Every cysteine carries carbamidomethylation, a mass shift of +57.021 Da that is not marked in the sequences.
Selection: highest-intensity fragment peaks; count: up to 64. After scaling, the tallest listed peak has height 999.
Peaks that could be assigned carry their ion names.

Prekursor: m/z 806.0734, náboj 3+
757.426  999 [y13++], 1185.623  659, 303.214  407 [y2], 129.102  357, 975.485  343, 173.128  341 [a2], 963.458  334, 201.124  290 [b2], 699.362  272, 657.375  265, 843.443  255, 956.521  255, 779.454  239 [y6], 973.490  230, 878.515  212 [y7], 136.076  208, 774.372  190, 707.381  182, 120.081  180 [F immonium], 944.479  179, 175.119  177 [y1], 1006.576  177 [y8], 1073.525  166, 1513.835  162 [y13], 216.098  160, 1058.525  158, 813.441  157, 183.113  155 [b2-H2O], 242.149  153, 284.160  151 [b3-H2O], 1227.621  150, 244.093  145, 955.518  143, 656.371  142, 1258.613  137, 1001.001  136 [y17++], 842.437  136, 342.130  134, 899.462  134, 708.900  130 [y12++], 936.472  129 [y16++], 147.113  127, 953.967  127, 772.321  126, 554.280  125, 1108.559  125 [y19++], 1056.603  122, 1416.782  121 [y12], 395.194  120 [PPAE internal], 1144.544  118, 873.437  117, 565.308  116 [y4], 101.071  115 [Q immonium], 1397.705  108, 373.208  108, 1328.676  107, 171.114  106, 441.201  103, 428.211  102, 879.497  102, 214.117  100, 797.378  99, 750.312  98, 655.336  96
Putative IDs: {"VTTNEDDQPPAELQVTLFDKR": "99%"}
Formula: C104H166N28O38; Calculated monoisotopic mass: 2415.1918 Da; Cleavages seen: 11 of 20; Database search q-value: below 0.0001; Precursor neutral mass: 2415.198 Da
Apparently also in the isolation window: VAAGEPLPFAQEDIR (2+, m/z 806.92): b2 171.114, b3 242.149, b5 428.211, y8 975.485, y10 1185.623

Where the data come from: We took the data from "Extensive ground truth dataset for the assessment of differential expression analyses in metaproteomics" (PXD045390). Protein digestion was performed with trypsin. Acquisition: HCD on Orbitrap Exploris 480.